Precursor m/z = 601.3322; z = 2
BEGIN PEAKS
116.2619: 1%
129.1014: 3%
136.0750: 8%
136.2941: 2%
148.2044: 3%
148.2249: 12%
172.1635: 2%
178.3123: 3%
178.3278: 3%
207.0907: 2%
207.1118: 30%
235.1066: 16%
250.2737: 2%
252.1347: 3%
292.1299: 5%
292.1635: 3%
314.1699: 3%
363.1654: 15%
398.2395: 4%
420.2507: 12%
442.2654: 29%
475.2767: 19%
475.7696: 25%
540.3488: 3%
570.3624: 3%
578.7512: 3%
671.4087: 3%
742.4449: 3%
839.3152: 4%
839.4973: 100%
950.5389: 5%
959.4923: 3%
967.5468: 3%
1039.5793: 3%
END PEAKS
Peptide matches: {"AYQPATKPPTK": "firm"}
Molecular formula: C55H88N14O16
Calculated mass: 1200.6503 Da
Error: -0.4 ppm
Matched intensity: 84%
Cleavages seen: 6 of 10
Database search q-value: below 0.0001
Peak labels:
129.1014 → y1-H2O
136.0750 → immonium Y
207.1118 → a2
235.1066 → b2
292.1299 → internal-YQ
363.1654 → b3
398.2395 → internal-PATK
420.2507 → y8²⁺
442.2654 → y4
475.2767 → y9-H2O²⁺
475.7696 → y9-NH3²⁺
570.3624 → y5
671.4087 → y6
742.4449 → y7
839.4973 → y8
950.5389 → y9-NH3
967.5468 → y9

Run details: Species in the dataset: Yarrowia lipolytica and Rhodotorula toruloides. The sample: strain: IFO0880; material: cells; method: label-free data-dependent acquisition, Orbitrap Fusion Lumos. Protease for the digest: trypsin. Precursor fragmentation: HCD.